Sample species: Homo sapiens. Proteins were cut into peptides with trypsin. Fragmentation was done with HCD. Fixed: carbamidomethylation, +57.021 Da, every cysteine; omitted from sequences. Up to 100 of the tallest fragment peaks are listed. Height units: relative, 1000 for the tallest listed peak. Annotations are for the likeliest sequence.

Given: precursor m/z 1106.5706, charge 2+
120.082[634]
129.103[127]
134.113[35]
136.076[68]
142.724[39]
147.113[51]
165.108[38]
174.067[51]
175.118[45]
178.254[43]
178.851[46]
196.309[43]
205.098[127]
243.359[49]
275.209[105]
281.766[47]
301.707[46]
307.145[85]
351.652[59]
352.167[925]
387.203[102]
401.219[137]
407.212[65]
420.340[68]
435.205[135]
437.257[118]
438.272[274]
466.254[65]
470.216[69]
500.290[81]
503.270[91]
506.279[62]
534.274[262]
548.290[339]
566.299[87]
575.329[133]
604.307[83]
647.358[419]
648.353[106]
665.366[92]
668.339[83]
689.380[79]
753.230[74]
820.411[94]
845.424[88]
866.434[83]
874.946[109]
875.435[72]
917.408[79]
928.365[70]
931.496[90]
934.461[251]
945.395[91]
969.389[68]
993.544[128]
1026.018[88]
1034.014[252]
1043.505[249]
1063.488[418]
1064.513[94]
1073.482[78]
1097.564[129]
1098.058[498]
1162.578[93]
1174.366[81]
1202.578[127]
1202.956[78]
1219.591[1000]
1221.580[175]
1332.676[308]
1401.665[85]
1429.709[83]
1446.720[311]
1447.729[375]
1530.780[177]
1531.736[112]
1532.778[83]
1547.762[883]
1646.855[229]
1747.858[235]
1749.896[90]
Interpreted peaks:
ion	m/z
y1 +K	147.113
y2 +K	275.209
y3 +Y	438.272
y4 +H	575.329
y5 +N	689.380
y6 +M	820.411
y7 +N	934.461
y8 +E	1063.488
y9 +V	1162.578
y10 +G	1219.591
y11 +L	1332.676
y12 +N	1446.720
y13 +T	1547.762
y14 +V	1646.855
y15 +T	1747.858
b2 +FG	205.098
b3 +F	352.167
b5 +LT	566.299
b6 +V	665.366
b9 +TNL	993.544
y1-H2O	129.103
y10-NH3	1202.578
y12-NH3	1429.709
b5-H2O	548.290
b6-H2O	647.358
p-H2O++	1097.564
p-NH3++	1098.058
Imm-F	120.082
Imm-Y	136.076
y12 isotope	1447.729
Ranked matches:
1. FGFLTVTNLGVENMNHYKK, probability 99%
Molecular formula: C101H154N26O28S | Error: +5.4 ppm | Explained intensity: 65% | Protein's organism: Homo sapiens | Neutral mass: 2211.127 Da